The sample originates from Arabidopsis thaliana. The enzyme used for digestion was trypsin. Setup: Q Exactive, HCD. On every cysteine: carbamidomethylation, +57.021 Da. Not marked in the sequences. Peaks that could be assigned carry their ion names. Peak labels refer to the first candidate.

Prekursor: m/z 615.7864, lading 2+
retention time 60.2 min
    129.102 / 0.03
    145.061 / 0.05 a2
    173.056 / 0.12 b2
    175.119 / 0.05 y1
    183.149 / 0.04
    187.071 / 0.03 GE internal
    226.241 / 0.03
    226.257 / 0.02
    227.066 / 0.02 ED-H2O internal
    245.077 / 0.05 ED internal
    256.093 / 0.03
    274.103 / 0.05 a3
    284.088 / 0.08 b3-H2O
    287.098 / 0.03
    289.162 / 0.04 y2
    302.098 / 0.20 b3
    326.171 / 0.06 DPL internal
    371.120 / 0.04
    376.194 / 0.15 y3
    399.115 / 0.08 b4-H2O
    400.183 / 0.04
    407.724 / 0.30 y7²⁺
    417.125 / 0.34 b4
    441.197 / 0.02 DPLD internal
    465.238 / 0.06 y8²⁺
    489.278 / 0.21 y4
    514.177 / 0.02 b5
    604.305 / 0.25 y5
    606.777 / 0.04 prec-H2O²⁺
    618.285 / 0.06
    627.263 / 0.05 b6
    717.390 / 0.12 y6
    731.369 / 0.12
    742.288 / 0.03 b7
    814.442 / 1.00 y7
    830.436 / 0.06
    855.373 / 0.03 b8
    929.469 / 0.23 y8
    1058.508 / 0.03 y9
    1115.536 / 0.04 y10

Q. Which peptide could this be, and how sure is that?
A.
1. N(deam)GEDPLDLSNR (high)

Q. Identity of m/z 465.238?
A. The ion at m/z 465.238 is y8²⁺, corresponding to the last 8 residues (DPLDLSNR), charge 2+.